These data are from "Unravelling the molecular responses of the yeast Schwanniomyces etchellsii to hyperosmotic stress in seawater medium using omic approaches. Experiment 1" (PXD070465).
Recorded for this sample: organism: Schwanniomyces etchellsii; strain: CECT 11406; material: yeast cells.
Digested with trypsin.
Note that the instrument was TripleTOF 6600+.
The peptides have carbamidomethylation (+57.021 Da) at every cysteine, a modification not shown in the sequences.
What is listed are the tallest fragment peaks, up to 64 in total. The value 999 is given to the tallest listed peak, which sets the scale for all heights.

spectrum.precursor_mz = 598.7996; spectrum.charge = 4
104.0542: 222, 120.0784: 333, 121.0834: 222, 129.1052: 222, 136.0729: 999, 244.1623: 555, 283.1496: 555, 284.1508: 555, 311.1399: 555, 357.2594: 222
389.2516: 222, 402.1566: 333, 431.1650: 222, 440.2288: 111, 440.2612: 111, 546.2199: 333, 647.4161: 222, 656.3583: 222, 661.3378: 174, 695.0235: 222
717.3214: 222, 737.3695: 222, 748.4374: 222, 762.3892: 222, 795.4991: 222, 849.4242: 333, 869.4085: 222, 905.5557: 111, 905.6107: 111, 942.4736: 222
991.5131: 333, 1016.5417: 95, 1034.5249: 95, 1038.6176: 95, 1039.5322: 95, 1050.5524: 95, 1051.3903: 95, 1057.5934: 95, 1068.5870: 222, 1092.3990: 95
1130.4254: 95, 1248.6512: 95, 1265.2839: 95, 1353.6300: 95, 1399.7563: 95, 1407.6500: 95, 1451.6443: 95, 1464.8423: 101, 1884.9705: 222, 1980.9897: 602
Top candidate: YFTPWNRPQYYEDFKLPK
Chance of being right: 90%
PTMs: none
Molecular formula: C117H158N26O29
Precursor mass error: +0.2 ppm
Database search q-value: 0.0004
Measured neutral mass: 2391.169 Da
Order not shown by the fragments: Y1-F2, N6-Y10, Y11-L16, P17-K18
Explained peaks: 244.16 [y2+], 1039.53 [y8+], 849.42 [y13++], 942.47 [y14++], 1980.99 [y15+], 311.14 [b2+], 1353.63 [b10+], 283.15 [a2+], 389.25 [int. FKL], 120.08 [imm F], 136.07 [imm Y]